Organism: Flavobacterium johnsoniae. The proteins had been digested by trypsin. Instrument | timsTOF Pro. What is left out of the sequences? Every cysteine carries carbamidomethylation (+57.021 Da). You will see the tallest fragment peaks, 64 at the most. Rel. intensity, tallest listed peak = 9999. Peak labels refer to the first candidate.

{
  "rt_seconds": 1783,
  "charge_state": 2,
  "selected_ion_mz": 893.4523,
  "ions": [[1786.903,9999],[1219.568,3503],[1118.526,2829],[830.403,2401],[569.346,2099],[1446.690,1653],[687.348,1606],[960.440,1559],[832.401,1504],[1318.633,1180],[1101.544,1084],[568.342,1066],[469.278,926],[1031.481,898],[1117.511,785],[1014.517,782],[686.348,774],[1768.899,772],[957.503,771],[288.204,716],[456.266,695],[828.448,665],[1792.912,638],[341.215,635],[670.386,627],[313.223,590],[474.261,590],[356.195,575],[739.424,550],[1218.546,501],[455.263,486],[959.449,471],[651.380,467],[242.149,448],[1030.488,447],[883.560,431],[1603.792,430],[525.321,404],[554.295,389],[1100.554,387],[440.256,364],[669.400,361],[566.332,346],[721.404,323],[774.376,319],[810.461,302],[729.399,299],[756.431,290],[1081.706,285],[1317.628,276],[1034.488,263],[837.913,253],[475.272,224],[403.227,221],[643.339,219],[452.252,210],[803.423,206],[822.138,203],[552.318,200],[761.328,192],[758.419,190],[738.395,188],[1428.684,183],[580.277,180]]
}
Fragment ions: {"y2 +IR": 288.20, "y3 +D": 403.23, "y4 +A": 474.26, "y6 +PD": 686.35, "y8 +GS": 830.40, "y9 +E": 959.45, "y10 +A": 1030.49, "y11 +S": 1117.51, "y12 +T": 1218.55, "y13 +V": 1317.63, "b3 +IAG": 242.15, "b4 +V": 341.22, "b5 +Q": 469.28, "b6 +V": 568.34, "b7 +T": 669.40, "b8 +S": 756.43, "b12": 1100.55, "y14-NH3": 1428.68, "b5-NH3": 452.25, "b7-H2O": 651.38, "a4": 313.22, "internal AGVQ": 356.20}
Sequence: IAGVQVTSAEGSPDADIR
How sure: near certain, 99%
Could also be: none
PTMs: none
Formula: C74H124N22O29
Explained intensity: 25%
Backbone bonds with an ion: 12 of 17
Precursor neutral mass: 1784.890 Da